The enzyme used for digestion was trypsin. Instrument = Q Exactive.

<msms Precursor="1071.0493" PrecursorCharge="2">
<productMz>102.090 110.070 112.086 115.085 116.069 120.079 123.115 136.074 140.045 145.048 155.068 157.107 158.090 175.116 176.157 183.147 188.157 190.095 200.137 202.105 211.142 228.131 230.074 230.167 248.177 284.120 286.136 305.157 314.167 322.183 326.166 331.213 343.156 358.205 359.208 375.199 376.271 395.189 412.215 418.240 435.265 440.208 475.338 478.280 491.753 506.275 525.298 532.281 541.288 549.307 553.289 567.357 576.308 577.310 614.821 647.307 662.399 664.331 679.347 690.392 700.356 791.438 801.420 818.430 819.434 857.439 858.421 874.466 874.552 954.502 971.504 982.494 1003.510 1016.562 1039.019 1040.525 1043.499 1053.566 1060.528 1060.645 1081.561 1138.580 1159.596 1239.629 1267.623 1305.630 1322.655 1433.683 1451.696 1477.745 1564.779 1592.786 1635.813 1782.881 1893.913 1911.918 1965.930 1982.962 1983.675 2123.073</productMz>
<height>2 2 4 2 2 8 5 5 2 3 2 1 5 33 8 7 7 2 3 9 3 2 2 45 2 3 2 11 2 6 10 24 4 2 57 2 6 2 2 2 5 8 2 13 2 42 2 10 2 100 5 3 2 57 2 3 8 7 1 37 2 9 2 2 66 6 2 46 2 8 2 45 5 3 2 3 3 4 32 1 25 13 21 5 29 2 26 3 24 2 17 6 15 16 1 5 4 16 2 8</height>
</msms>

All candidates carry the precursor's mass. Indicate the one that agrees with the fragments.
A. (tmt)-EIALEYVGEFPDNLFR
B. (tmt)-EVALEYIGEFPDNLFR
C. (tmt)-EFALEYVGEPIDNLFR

C
Totals of matched b and y ions: 8 for A, 8 for B and 24 for C.

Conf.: very likely
Assignments: {"imm. R-NH3": 112.086, "imm. F": 120.079, "imm. Y": 136.074, "y1-H2O": 157.107, "y1-NH3": 158.090, "y1": 175.116, "int. PI-CO": 183.147, "int. NL-CO": 200.137, "int. PI": 211.142, "int. NL": 228.131, "int. DN": 230.074, "whole tag": 230.167, "int. GEP": 284.120, "int. VGE": 286.136, "y2-NH3": 305.157, "int. ALE": 314.167, "y2": 322.183, "int. PID": 326.166, "a1": 331.213, "int. IDN": 343.156, "b1": 359.208, "int. NLF": 375.199, "y3-NH3": 418.240, "y3": 435.265, "int. PIDN": 440.208, "a2": 478.280, "b2": 506.275, "y4-NH3": 532.281, "y4": 549.307, "int. PIDNL": 553.289, "b3": 577.310, "y5-NH3": 647.307, "a4": 662.399, "y5": 664.331, "b4": 690.392, "int. PIDNLF": 700.356, "a5": 791.438, "b5-H2O": 801.420, "b5": 819.434, "y7-NH3": 857.439, "y7": 874.466, "a6": 954.502, "b6": 982.494, "y8": 1003.510, "y9-NH3": 1043.499, "a7": 1053.566, "y9": 1060.528, "b7": 1081.561, "b8": 1138.580, "y10": 1159.596, "a9": 1239.629, "b9": 1267.623, "y11-NH3": 1305.630, "y11": 1322.655, "y12-H2O": 1433.683, "y12": 1451.696, "b11": 1477.745, "y13": 1564.779, "b12": 1592.786, "y14": 1635.813, "y15": 1782.881}